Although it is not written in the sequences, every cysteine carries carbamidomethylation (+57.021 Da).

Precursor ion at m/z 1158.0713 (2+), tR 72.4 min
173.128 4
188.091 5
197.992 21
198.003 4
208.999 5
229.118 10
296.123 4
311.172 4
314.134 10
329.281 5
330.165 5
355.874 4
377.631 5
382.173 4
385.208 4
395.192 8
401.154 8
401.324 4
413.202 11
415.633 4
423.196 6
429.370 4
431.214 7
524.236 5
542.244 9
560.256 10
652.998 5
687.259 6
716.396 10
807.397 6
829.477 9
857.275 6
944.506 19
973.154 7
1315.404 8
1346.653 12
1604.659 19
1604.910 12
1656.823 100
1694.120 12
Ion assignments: {"y7": 716.396, "y8 +I": 829.477, "y9 +D": 944.506, "y12 +TWD": 1346.653, "y15 +PNV": 1656.823, "b4": 431.214, "b5 +E": 560.256, "b3-H2O": 314.134, "b4-H2O": 413.202, "b5-H2O": 542.244, "int VE": 229.118, "int VPN": 311.172, "int TVE": 330.165}
Likeliest peptide: ETTVEVPNVTWDDIGGLENVK (90%)
Modified residues: none
Theoretical neutral mass: 2314.1329 Da
Mass error: -2.1 ppm
Share of listed intensity explained: 53%
Species: Schistosoma mansoni
Neutral mass: 2314.128 Da
Order not fixed by the main ion series: E1-V4, P7-V9, T10-D12, G15-K21

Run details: The biological source of the sample is Schistosoma mansoni. Sample conditions: material: esophageal fragment of adult worm; time: adult, 45 days after mouse infection. Digestion protease: trypsin. Acquisition was done on Q Exactive HF.